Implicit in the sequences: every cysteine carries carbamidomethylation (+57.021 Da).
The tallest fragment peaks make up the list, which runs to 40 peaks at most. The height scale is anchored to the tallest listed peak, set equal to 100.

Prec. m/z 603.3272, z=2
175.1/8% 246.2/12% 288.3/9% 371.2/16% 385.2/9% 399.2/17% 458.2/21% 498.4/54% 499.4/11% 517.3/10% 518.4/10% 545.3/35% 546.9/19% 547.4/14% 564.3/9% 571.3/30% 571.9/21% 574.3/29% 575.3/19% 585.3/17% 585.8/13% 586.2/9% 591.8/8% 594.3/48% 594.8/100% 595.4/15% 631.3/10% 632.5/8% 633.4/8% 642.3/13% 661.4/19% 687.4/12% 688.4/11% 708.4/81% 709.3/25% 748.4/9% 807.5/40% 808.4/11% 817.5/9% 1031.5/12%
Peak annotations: y1 +R at 175.1, y2 +A at 246.2, y4 +PD at 458.2, y5 +S at 545.3, y6 +Y at 708.4, y7 +V at 807.5, y10++ +TAL at 546.9, b4 at 399.2, b5 +V at 498.4, b6 +Y at 661.4, b7 +S at 748.4, b10 +PDA at 1031.5, a4 at 371.2, a8 at 817.5, prec-H2O++ at 594.3, b5 isotope at 499.4, y6 isotope at 709.3, y7 isotope at 808.4
Interpretation: ITALVYSPDAR
Probability correct: 99%
Could also be: none in contention
Monoisotopic mass: 1204.6452 Da; Precursor mass error: -4.4 ppm; Matched intensity: 54%; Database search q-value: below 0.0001; Source protein: Cilia- and flagella-associated protein 43 (AB1Y20_017796, A0AB34JPR3); Residues: 467-477; Taxon: Prymnesium parvum; Precursor neutral mass: 1204.640 Da; Order taken from the database: T2-L4, P8-D9

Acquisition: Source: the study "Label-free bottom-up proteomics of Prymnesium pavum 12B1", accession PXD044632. The sample was prepared from Prymnesium parvum. The sample: strain: 12B1; material: lyophilized cell pellet; extract: tryptic peptides (urea/SDS lysate). Protease used: trypsin. Instrument and fragmentation method: Orbitrap Fusion, CID. The fragment scans are low resolution (about ±0.5 m/z).